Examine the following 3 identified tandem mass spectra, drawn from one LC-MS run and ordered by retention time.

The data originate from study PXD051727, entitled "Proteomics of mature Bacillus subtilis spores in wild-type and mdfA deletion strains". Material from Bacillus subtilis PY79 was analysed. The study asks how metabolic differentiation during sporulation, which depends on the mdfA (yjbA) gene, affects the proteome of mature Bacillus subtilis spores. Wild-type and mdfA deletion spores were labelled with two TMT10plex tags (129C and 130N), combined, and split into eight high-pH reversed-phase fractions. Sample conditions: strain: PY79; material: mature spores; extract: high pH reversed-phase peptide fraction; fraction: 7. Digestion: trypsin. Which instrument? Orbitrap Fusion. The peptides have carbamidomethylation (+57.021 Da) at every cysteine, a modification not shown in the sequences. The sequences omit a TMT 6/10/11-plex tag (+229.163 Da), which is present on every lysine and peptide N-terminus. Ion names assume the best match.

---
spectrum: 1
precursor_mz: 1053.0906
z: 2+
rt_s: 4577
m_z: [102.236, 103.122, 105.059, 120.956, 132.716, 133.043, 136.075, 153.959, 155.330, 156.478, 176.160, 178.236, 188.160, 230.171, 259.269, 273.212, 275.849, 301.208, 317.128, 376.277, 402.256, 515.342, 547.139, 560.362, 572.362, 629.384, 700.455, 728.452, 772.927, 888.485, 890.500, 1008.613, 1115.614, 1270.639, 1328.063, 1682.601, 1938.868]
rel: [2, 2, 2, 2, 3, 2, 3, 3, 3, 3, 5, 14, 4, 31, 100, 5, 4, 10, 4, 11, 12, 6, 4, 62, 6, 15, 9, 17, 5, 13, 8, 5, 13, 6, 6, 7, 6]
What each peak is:
- y1, 376.277
- y3, 560.362
- y6, 890.500
- b1, 301.208
- b2, 402.256
- b3, 515.342
- b4, 572.362
- b5, 629.384
- b6, 728.452
- b7, 888.485
- b9, 1115.614
- a1, 273.212
- a6, 700.455
- GVC internal, 317.128
- immonium C(cam), 133.043
- tag ion, 230.171
Possible identities: {"ATLGGVCLNVGCIPSK isolated at M+1": "99%"}

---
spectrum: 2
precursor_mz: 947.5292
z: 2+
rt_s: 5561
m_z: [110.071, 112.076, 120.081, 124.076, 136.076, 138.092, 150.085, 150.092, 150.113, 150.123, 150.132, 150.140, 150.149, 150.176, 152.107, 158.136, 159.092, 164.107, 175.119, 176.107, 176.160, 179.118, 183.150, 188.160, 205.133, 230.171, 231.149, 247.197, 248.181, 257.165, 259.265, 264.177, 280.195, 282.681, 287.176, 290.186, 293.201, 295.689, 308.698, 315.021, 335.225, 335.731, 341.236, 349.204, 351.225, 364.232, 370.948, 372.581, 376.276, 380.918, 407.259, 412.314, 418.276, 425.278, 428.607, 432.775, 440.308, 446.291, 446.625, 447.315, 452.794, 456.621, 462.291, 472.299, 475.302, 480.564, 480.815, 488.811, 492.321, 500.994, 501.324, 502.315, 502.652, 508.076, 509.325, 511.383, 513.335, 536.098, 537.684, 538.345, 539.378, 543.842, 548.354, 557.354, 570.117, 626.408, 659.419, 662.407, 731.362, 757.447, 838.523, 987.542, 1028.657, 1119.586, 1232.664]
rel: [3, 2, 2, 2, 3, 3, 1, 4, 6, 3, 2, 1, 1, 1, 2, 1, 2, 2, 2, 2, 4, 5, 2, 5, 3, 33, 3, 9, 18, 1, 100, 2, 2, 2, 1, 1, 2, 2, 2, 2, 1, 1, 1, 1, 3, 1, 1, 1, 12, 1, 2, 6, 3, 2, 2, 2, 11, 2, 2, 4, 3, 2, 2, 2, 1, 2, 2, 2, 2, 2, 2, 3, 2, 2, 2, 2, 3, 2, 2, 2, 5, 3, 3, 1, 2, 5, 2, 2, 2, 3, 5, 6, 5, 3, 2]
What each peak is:
- y1, 376.276
- y2, 447.315
- y4, 662.407
- b2, 440.308
- b3, 539.378
- b4, 626.408
- b5, 757.447
- b7, 987.542
- y8-NH3, 1119.586
- a2, 412.314
- a3, 511.383
- tag ion, 230.171
Possible identities: {"PLVSMTEMLNTAK isolated at M+1": "98%"}

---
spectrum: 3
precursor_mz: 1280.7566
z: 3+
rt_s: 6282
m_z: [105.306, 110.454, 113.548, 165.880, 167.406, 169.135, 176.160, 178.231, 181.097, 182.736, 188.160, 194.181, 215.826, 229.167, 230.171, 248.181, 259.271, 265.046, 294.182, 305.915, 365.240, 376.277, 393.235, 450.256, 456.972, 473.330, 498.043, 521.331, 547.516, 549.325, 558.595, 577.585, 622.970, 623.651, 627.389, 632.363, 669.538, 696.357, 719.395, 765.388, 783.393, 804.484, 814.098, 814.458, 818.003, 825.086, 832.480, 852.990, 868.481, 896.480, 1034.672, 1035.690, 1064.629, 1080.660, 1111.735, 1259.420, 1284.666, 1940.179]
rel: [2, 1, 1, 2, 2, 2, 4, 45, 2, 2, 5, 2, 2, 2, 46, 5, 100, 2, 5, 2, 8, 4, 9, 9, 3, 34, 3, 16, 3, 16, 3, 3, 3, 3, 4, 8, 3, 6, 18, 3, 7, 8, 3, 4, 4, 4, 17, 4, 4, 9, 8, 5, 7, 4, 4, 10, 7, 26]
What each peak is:
- y1, 376.277
- y2, 473.330
- y5, 1034.672
- b1, 393.235
- b2, 450.256
- b3, 549.325
- b4, 696.357
- b5, 783.393
- b6, 896.480
- b4-CH4SO, 632.363
- b5-CH4SO, 719.395
- b5-H2O, 765.388
- b6-CH4SO, 832.480
- a1, 365.240
- a3, 521.331
- a6, 868.481
- tag ion, 230.171
Possible identities: {"YGVM[+15.9949]SIPTLLVLKDGEVVETSVGFKPK isolated at M+1": "90%"}